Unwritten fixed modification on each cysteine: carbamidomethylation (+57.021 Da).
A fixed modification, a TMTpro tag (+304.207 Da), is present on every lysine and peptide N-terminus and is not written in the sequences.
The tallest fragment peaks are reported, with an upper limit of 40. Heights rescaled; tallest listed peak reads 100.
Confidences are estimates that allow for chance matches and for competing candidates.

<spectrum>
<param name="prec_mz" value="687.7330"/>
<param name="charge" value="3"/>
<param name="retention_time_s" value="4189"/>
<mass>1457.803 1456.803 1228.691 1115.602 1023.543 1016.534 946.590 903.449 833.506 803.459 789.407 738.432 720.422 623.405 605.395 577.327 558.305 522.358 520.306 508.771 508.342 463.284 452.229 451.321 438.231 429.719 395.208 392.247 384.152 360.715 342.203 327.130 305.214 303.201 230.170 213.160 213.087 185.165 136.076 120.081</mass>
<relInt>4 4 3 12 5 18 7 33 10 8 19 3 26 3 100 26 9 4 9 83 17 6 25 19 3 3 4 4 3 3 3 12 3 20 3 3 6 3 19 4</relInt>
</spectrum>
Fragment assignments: 451.321 = y(1) +K | 508.342 = y(2) +G | 605.395 = y(3) +P | 303.201 = y(3)^2 | 720.422 = y(4) +D | 360.715 = y(4)^2 | 833.506 = y(5) +L | 946.590 = y(6) +L | 392.247 = b(1) +S | 463.284 = b(2) +A | 520.306 = b(3) +G | 577.327 = b(4) +G | 789.407 = b(6) +PD | 903.449 = b(7) +N | 1016.534 = b(8) +L | 1115.602 = b(9) +V | 1228.691 = b(10) +L | 1456.803 = b(12) +LD | 185.165 = internal LV-CO | 213.087 = internal PD | 213.160 = internal LV | 327.130 = internal PDN | 342.203 = internal LLD | 384.152 = internal GPDN | 305.214 = tag ion | 1457.803 = b(12) 13C
First choice: SAGGPDNLVLLDPGK (0.99)
Modifications: only the fixed ones; Theoretical neutral mass: 2060.1763 Da; Matched intensity: 68%; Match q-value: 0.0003

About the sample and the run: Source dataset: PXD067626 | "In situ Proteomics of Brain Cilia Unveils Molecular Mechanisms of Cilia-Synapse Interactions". The sample was taken from Mus musculus. Experimental condition: extract: streptavidin-enriched biotinylated proteins; fraction: fraction 6. Digestion: trypsin. Ion dissociation was performed by HCD.